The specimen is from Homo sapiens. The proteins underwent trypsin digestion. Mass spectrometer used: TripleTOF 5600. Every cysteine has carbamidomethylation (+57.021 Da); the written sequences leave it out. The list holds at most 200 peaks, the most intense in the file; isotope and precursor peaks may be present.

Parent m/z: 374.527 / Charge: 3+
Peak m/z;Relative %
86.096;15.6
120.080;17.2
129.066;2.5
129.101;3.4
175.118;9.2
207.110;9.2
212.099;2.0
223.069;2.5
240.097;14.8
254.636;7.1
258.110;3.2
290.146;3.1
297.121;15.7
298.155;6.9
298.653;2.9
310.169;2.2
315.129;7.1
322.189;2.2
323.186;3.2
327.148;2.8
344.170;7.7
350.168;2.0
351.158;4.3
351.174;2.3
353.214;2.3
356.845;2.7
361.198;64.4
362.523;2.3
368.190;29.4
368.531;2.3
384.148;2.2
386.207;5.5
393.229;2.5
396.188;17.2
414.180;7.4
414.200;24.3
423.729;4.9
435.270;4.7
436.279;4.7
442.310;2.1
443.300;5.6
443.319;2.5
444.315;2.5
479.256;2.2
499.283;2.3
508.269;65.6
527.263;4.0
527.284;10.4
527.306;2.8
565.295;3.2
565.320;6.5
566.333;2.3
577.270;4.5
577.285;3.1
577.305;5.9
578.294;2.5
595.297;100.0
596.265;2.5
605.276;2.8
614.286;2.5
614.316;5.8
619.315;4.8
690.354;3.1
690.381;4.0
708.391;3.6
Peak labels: L/I immonium 86.096, F immonium 120.080, y1 175.118, b2-H2O 240.097, y3++ 254.636, b2 258.110, b3-H2O 297.121, y4++ 298.155, y4++ isotope 298.653, b3 315.129, y2-NH3 344.170, y2 361.198, precursor-H2O+++ 368.531, a4 386.207, b4-H2O 396.188, b4 414.200, y7-H2O++ 423.729, y3 508.269, b5 527.284, y4-H2O 577.285, y4 595.297, b6 614.316, y5-H2O 690.381, y5 708.391
First choice: EQGVLSFWR
Probability: 99%
Next best: none in contention
Elemental formula: C52H76N14O14 | Theoretical neutral mass: 1120.5665 Da | Matched intensity: 72% | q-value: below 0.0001 | Observed mass: 1120.559 Da | Stretches of unproven order: E1-Q2